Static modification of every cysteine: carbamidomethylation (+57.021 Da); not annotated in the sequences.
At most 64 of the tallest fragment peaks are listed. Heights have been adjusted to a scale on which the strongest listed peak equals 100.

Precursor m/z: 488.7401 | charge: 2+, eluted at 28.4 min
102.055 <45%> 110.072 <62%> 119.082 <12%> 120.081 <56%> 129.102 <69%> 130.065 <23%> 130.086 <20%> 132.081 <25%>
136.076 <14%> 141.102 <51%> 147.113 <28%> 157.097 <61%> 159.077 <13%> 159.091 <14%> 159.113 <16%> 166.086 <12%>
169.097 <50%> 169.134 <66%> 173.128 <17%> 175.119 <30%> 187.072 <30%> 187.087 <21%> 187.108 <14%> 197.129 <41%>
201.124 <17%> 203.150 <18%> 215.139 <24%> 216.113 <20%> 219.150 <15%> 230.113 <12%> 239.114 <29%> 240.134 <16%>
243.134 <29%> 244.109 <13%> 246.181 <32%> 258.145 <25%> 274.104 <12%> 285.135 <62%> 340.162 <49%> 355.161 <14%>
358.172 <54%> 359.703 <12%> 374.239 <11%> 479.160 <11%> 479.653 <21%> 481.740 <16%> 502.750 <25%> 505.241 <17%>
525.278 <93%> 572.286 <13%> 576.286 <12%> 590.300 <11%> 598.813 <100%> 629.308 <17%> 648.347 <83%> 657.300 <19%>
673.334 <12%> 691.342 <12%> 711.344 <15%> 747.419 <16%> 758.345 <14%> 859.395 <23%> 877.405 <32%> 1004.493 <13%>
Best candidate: VGESVFHTT (0.99)
PTMs: none
Calculated monoisotopic mass: 975.4662 Da
Precursor error: -0.5 ppm
Explained intensity: 30%
Bonds covered: 5 of 8
Observed mass: 975.466 Da
Cleavage: one end was not made by the enzyme
Order not fixed by the main ion series: S4-V5, H7-T9
Explained peaks: y1-H2O+ = 102.06, immonium H = 110.07, immonium F = 120.08, a2+ = 129.10, b2+ = 157.10, a3+ = 258.15, internal GES = 274.10, y3-H2O+ = 340.16, b4-H2O+ = 355.16, y3+ = 358.17, y4+ = 505.24, y6-H2O+ = 673.33, y6+ = 691.34, y8-H2O+ = 859.40, y8+ = 877.41

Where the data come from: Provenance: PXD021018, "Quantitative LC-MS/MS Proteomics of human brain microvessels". Source organism: Homo sapiens. Recorded for this sample: material: brain microvessels; extract: tryptic peptides (FASP). Digestion: trypsin. Instrument: Q Exactive HF; fragmentation: HCD.